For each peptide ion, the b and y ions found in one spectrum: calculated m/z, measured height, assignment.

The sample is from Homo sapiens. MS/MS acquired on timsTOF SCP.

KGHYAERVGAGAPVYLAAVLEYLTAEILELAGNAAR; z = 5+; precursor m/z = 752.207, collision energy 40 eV
x=431.236 y=37 [y4+]
x=457.756 y=330 [y9++]
x=486.246 y=235 [b4+]
x=488.258 y=617 [y5+]
x=557.283 y=231 [b5+]
x=559.295 y=999 [y6+]
x=599.310 y=213 [b12++]
x=647.836 y=411 [b13++]
x=672.379 y=371 [y7+]
x=686.326 y=261 [b6+]
x=697.370 y=683 [b14++]
x=778.902 y=533 [b15++]
x=801.421 y=720 [y8+]
x=835.444 y=353 [b16++]
x=870.963 y=242 [b17++]
x=906.481 y=213 [b18++]
x=914.505 y=327 [y9+]
x=956.015 y=264 [b19++]
x=1012.557 y=367 [b20++]
x=1027.589 y=162 [y10+]
x=1156.632 y=272 [y11+]
x=1158.610 y=312 [b22++]
x=1197.612 y=305 [b12+]
x=1227.669 y=191 [y12+]
x=1328.717 y=264 [y13+]

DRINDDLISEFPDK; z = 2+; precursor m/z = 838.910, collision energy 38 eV
x=359.193 y=999 [y3+]
x=506.261 y=525 [y4+]
x=614.289 y=814 [b5+]
x=722.336 y=628 [y6+]
x=729.316 y=598 [b6+]
x=835.420 y=93 [y7+]

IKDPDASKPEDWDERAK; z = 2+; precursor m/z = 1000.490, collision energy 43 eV
x=503.294 y=999 [y4+]
x=569.293 y=697 [b5+]
x=804.400 y=960 [y6+]
x=855.457 y=705 [b8+]
x=919.427 y=790 [y7+]

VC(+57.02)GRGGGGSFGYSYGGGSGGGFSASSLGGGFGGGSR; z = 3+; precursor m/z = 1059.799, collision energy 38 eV
x=217.111 y=58 [y5++]
x=351.161 y=64 [b8++]
x=433.215 y=602 [y5+]
x=580.284 y=788 [y6+]
x=587.272 y=474 [b6+]
x=621.770 y=666 [b13++]
x=637.305 y=365 [y7+]
x=644.293 y=487 [b7+]
x=694.327 y=487 [y8+]
x=700.831 y=628 [y16++]
x=703.301 y=551 [b14++]
x=729.342 y=608 [y17++]
x=751.348 y=468 [y9+]
x=757.853 y=666 [y18++]
x=788.347 y=327 [b9+]
x=858.390 y=628 [y21++]
x=864.432 y=218 [y10+]
x=886.901 y=493 [y22++]
x=935.415 y=122 [b10+]
x=951.464 y=410 [y11+]
x=968.433 y=596 [y23++]
x=991.416 y=666 [b22++]
x=992.437 y=218 [b11+]
x=1011.949 y=730 [y24++]
x=1034.932 y=743 [b23++]
x=1038.496 y=493 [y12+]
x=1070.451 y=371 [b24++]
x=1109.533 y=327 [y13+]
x=1155.500 y=218 [b12+]
x=1157.483 y=723 [b26++]
x=1196.565 y=672 [y14+]
x=1214.025 y=608 [b27++]
x=1239.041 y=423 [y28++]
x=1242.532 y=230 [b13+]
x=1271.046 y=788 [b29++]
x=1299.557 y=532 [b30++]
x=1373.091 y=999 [b31++]
x=1431.135 y=333 [y33++]
x=1459.646 y=416 [y34++]
x=1462.617 y=211 [b15+]

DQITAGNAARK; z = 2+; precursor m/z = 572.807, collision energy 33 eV
x=244.093 y=202 [b2+]
x=357.177 y=170 [b3+]
x=374.251 y=150 [y3+]
x=445.288 y=121 [y4+]
x=458.225 y=319 [b4+]
x=529.262 y=116 [b5+]
x=559.331 y=52 [y5+]
x=586.283 y=71 [b6+]
x=616.353 y=999 [y6+]
x=687.390 y=390 [y7+]
x=700.326 y=11 [b7+]
x=771.363 y=74 [b8+]
x=788.437 y=463 [y8+]
x=901.521 y=415 [y9+]

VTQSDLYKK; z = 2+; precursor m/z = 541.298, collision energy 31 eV
x=275.208 y=247 [y2+]
x=416.214 y=220 [b4+]
x=438.271 y=325 [y3+]
x=531.241 y=286 [b5+]
x=551.355 y=274 [y4+]
x=644.325 y=373 [b6+]
x=666.382 y=262 [y5+]
x=753.414 y=999 [y6+]
x=807.388 y=114 [b7+]
x=881.473 y=608 [y7+]
x=982.520 y=367 [y8+]

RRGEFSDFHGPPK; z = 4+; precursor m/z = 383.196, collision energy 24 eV
x=244.166 y=250 [y2+]
x=250.140 y=225 [b4++]
x=268.153 y=453 [y5++]
x=313.210 y=289 [b2+]
x=341.218 y=230 [y3+]
x=367.191 y=375 [b6++]
x=398.240 y=284 [y4+]
x=424.704 y=999 [b7++]
x=498.238 y=291 [b8++]
x=535.299 y=96 [y5+]
x=566.768 y=264 [b9++]
x=595.279 y=216 [b10++]
x=646.342 y=193 [b5+]
x=797.394 y=86 [y7+]

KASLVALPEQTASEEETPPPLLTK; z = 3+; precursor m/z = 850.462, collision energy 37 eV
x=287.171 y=414 [b3+]
x=361.245 y=575 [y3+]
x=383.247 y=761 [y7++]
x=433.771 y=347 [y8++]
x=499.324 y=362 [b5+]
x=562.814 y=191 [y10++]
x=569.827 y=513 [b11++]
x=570.361 y=254 [b6+]
x=571.381 y=476 [y5+]
x=605.346 y=704 [b12++]
x=668.434 y=388 [y6+]
x=683.445 y=539 [b7+]
x=765.487 y=999 [y7+]
x=777.904 y=513 [b15++]
x=842.425 y=611 [b16++]
x=866.535 y=145 [y8+]
x=892.949 y=611 [b17++]
x=909.540 y=248 [b9+]
x=933.970 y=212 [y17++]
x=990.002 y=440 [b19++]
x=995.577 y=533 [y9+]
x=1037.599 y=109 [b10+]
x=1124.620 y=104 [y10+]
x=1138.647 y=326 [b11+]
x=1209.684 y=290 [b12+]

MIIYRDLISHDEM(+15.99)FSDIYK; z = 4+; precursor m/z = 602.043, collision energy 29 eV
x=310.176 y=512 [y2+]
x=423.260 y=606 [y3+]
x=538.287 y=999 [y4+]
x=625.319 y=751 [y5+]
x=864.893 y=623 [y14++]
x=1048.466 y=196 [y8+]
x=1163.493 y=85 [y9+]

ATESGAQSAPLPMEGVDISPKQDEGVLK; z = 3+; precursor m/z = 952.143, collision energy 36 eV
x=446.188 y=882 [b5+]
x=517.225 y=747 [b6+]
x=645.284 y=979 [b7+]
x=732.316 y=572 [b8+]
x=803.353 y=747 [b9+]
x=872.943 y=999 [y16++]
x=1062.056 y=892 [y20++]
x=1110.543 y=330 [b12+]

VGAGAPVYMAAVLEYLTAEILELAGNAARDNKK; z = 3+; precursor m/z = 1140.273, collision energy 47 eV
x=285.156 y=448 [b4+]
x=356.193 y=999 [b5+]
x=389.251 y=402 [y3+]
x=453.246 y=510 [b6+]
x=552.314 y=376 [b7+]
x=715.377 y=376 [b8+]
x=846.418 y=505 [b9+]
x=907.492 y=376 [y17++]
x=917.455 y=433 [b10+]
x=964.034 y=572 [y18++]
x=973.517 y=309 [y9+]
x=988.492 y=366 [b11+]
x=1087.560 y=57 [b12+]
x=1166.629 y=278 [y21++]
x=1287.200 y=221 [y24++]
x=1605.834 y=232 [b16+]

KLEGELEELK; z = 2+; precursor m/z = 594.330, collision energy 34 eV
x=371.229 y=609 [b3+]
x=518.282 y=327 [y4+]
x=557.293 y=239 [b5+]
x=631.366 y=289 [y5+]
x=670.377 y=339 [b6+]
x=799.420 y=999 [b7+]
x=817.430 y=333 [y7+]
x=928.462 y=132 [b8+]
x=946.473 y=496 [y8+]
x=1059.557 y=283 [y9+]